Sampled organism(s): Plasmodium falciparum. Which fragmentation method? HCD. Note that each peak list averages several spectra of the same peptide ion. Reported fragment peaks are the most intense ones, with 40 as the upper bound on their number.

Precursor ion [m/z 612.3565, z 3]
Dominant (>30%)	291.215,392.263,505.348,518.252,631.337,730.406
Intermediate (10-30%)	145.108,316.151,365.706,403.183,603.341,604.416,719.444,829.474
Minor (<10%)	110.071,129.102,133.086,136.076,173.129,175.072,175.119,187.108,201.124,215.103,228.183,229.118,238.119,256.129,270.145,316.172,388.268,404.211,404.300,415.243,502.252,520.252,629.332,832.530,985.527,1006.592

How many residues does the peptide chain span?
Peptide length = 15 residues.

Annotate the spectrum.
291.215 -> y1, 392.263 -> y2, 505.348 -> y3, 604.416 -> y4, 719.444 -> y5, 832.530 -> y6, 1006.592 -> y8, 404.211 -> b3, 518.252 -> b4, 631.337 -> b5, 730.406 -> b6, 829.474 -> b7, 985.527 -> b9-H2O, 603.341 -> a5, 173.129 -> internal SL-CO, 175.072 -> internal SS, 187.108 -> internal VS, 201.124 -> internal SL, 215.103 -> internal DV, 229.118 -> internal LD, 316.151 -> internal SLD, 403.183 -> internal SSLD, 145.108 -> intact tag

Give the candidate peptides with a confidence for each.
(+144.10)-MGANIVVSSLDVITK(+144.10), probability 99%